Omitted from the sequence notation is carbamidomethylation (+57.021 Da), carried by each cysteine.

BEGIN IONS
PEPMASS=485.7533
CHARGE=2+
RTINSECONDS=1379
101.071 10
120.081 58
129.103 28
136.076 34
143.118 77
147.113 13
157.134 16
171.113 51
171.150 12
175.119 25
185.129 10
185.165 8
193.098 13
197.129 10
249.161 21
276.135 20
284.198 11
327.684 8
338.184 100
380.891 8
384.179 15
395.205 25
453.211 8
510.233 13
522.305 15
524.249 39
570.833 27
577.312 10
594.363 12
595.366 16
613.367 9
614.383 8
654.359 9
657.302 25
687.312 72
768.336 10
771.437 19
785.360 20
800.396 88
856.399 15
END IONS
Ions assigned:
Y immonium	136.076
a2	143.118
b2	171.113
y1	175.119
b3	284.198
y2	338.184
y3	453.211
y4	524.249
y5	687.312
y6	800.396
Ranked matches:
1. AVLYADYR - confident, 99%
Modified residues: none; Monoisotopic mass: 969.4920 Da; Precursor error: +0.1 ppm; Matched intensity: 51%; Backbone bonds with an ion: 6 of 7; From protein: Kin of IRRE-like protein 1 (KIRREL1, Q96J84); Protein's organism: Homo sapiens; Observed mass: 969.492 Da

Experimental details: Origin (species): Homo sapiens. Recorded for this sample: strain: HEK-293T; material: cells; genotype: Flag empty vector; treatment: anti-Flag immunoprecipitation; time: 48 h after transfection; extract: Flag M2-agarose pull-down, SDS-PAGE. The digestion used trypsin. Note that the data were acquired on Orbitrap Fusion Lumos with HCD fragmentation.